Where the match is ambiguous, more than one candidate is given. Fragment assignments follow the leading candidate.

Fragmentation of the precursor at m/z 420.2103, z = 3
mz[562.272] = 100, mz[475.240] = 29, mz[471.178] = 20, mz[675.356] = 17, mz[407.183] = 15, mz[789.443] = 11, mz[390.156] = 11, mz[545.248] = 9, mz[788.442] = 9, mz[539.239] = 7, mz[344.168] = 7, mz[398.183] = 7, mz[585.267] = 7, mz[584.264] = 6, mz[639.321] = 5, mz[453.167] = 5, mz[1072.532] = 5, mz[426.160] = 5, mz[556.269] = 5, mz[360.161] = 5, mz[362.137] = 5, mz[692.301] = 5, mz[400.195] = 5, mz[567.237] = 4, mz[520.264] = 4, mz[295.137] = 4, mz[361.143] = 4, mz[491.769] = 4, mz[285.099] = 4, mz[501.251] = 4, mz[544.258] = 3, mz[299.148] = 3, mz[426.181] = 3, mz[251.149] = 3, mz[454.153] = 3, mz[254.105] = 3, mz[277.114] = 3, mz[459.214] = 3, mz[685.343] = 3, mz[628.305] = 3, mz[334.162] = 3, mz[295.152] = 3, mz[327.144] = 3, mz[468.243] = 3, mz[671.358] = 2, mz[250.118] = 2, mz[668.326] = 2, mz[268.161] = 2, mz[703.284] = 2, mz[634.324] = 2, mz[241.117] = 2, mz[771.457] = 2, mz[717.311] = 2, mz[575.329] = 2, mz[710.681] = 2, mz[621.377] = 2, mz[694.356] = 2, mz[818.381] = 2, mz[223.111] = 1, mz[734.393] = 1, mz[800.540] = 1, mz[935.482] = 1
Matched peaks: 251.149 = internal HL, 285.099 = internal M[Oxidation]H, 344.168 = y2-NH3, 398.183 = internal M[Oxidation]HL, 407.183 = b3-CH4SO, 453.167 = b3-H2O, 471.178 = b3, 475.240 = y4, 520.264 = b4-CH4SO, 544.258 = y5-H2O, 545.248 = y5-NH3, 556.269 = a4, 562.272 = y5, 584.264 = b4, 675.356 = y6, 788.442 = y7, 1072.532 = y9
Interpretation: WM[Oxidation]HLISGGWR [99%]
Chemical formula: C58H83N17O13S; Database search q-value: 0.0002; Source protein: Active breakpoint cluster region-related protein (Abr, A0A571BG95); Location: 269-278; Species: Mus musculus; Precursor neutral mass: 1257.609 Da

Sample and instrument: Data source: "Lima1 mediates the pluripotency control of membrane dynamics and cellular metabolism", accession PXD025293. Taxonomy: Mus musculus. Experimental condition: treatment: proximity-dependent biotinylation of Lima1 interactors; extract: anti-biotin antibody enrichment of biotinylated peptides. For digestion, trypsin was used. MS instrument: timsTOF Pro. Fragment peaks have been charge-reduced to 1+ wherever their charge could be determined.